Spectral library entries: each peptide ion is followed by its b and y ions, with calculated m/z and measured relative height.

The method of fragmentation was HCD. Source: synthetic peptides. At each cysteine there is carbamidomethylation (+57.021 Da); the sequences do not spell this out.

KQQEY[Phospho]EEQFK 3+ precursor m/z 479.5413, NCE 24
147.113 / 51% y1
257.161 / 31% b2
294.181 / 52% y2
379.149 / 34% b5²⁺
385.219 / 46% b3
422.240 / 36% y3
443.671 / 9% b6²⁺
514.262 / 95% b4
526.702 / 25% y7²⁺
551.282 / 100% y4
590.732 / 7% y8²⁺
680.325 / 99% y5
757.292 / 48% b5
886.334 / 29% b6
923.355 / 55% y6

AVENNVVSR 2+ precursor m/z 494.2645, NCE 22
171.113 / 58% b2
175.119 / 4% y1
262.151 / 28% y2
300.155 / 10% b3
361.219 / 37% y3
409.212 / 35% y7²⁺
414.198 / 3% b4
458.746 / 11% y8²⁺
460.288 / 13% y4
528.241 / 5% b5
574.331 / 12% y5
627.310 / 8% b6
688.374 / 37% y6
726.378 / 4% b7
817.416 / 100% y7

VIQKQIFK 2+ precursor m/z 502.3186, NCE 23
147.113 / 24% y1
213.160 / 31% b2
294.181 / 15% y2
341.218 / 12% b3
396.242 / 28% y6²⁺
407.265 / 5% y3
452.784 / 43% y7²⁺
469.313 / 2% b4
535.324 / 11% y4
597.372 / 5% b5
663.419 / 29% y5
710.456 / 14% b6
791.477 / 100% y6
857.524 / 16% b7
904.561 / 7% y7

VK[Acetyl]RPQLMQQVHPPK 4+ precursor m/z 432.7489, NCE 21
147.113 / 16% y1
239.642 / 4% y4²⁺
244.166 / 6% y2
270.181 / 4% b2
326.200 / 5% b5²⁺
341.218 / 52% y3
382.742 / 4% b6²⁺
384.550 / 3% b9³⁺
448.263 / 12% b7²⁺
463.259 / 53% b11³⁺
478.277 / 22% y4
482.755 / 10% y8²⁺
486.938 / 48% y12³⁺
495.610 / 15% b12³⁺
512.292 / 16% b8²⁺
539.297 / 6% y9²⁺
543.640 / 100% y13³⁺
576.321 / 26% b9²⁺
603.327 / 4% y10²⁺
694.385 / 6% b11²⁺

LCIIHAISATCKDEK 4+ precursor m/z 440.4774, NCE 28
147.113 / 18% y1
227.107 / 1% y5³⁺
274.122 / 40% b2
276.155 / 51% y2
319.178 / 14% b5²⁺
340.158 / 3% y5²⁺
354.697 / 8% b6²⁺
387.206 / 11% b3
390.681 / 5% y6²⁺
391.182 / 10% y3
411.239 / 2% b7²⁺
420.540 / 23% y11³⁺
426.200 / 2% y7²⁺
454.755 / 2% b8²⁺
458.234 / 9% y12³⁺
469.716 / 16% y8²⁺
495.251 / 11% b13³⁺
495.929 / 36% y13³⁺
500.290 / 3% b4
519.277 / 8% y4
526.258 / 10% y9²⁺
538.266 / 2% b14³⁺
540.797 / 1% b10²⁺
549.273 / 100% y14³⁺
561.777 / 18% y10²⁺
630.306 / 43% y11²⁺
637.349 / 8% b5
679.308 / 12% y5
686.848 / 33% y12²⁺
708.386 / 8% b6
743.390 / 1% y13²⁺
780.356 / 11% y6
851.393 / 5% y7
938.425 / 13% y8
1051.509 / 4% y9
1122.546 / 4% y10

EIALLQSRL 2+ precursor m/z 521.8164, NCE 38
132.102 / 53% y1
243.134 / 80% b2
288.203 / 3% y2
308.692 / 2% y5²⁺
314.171 / 18% b3
375.235 / 19% y3
503.294 / 81% y4
616.378 / 99% y5
729.462 / 46% y6
800.499 / 100% y7

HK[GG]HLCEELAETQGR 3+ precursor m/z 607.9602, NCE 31
175.119 / 3% y1
231.127 / 1% y4²⁺
232.140 / 4% y2
259.135 / 1% b3²⁺
315.677 / 7% b4²⁺
360.199 / 6% y3
380.204 / 9% b2
387.709 / 2% y7²⁺
395.693 / 22% b5²⁺
460.214 / 33% b6²⁺
461.247 / 30% y4
517.263 / 7% b3
524.735 / 98% b7²⁺
581.277 / 42% b8²⁺
590.289 / 51% y5
596.767 / 1% y10²⁺
616.796 / 23% b9²⁺
630.347 / 11% b4
653.309 / 2% y11²⁺
661.326 / 100% y6
681.317 / 8% b10²⁺
721.838 / 4% y12²⁺
731.841 / 1% b11²⁺
774.410 / 41% y7
790.378 / 4% b5
842.907 / 3% y13²⁺
903.453 / 19% y8
919.420 / 5% b6
1032.496 / 14% y9
1048.463 / 8% b7
1161.547 / 2% b8
1192.526 / 6% y10
1305.610 / 1% y11

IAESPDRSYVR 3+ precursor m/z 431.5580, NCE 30
175.119 / 11% y1
185.128 / 7% b2
340.696 / 13% y5²⁺
398.209 / 2% y6²⁺
446.735 / 7% y7²⁺
490.251 / 31% y8²⁺
524.283 / 3% y4
554.773 / 52% y9²⁺
590.291 / 100% y10²⁺

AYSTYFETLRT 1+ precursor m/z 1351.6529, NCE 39
235.108 / 100% b2
276.167 / 19% y2
322.140 / 31% b3
389.251 / 44% y3
423.187 / 20% b4
490.298 / 37% y4
586.251 / 9% b5
619.341 / 6% y5
733.319 / 4% b6
766.409 / 5% y6
929.473 / 10% y7
1030.520 / 3% y8
1117.552 / 3% y9
1232.595 / 16% b10

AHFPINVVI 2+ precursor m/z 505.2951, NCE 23
132.102 / 12% y1
209.103 / 1% b2
231.170 / 23% y2
340.679 / 13% b6²⁺
356.172 / 3% b3
390.214 / 59% b7²⁺
439.748 / 11% b8²⁺
566.309 / 2% b5
680.352 / 40% b6
779.420 / 100% b7
878.488 / 19% b8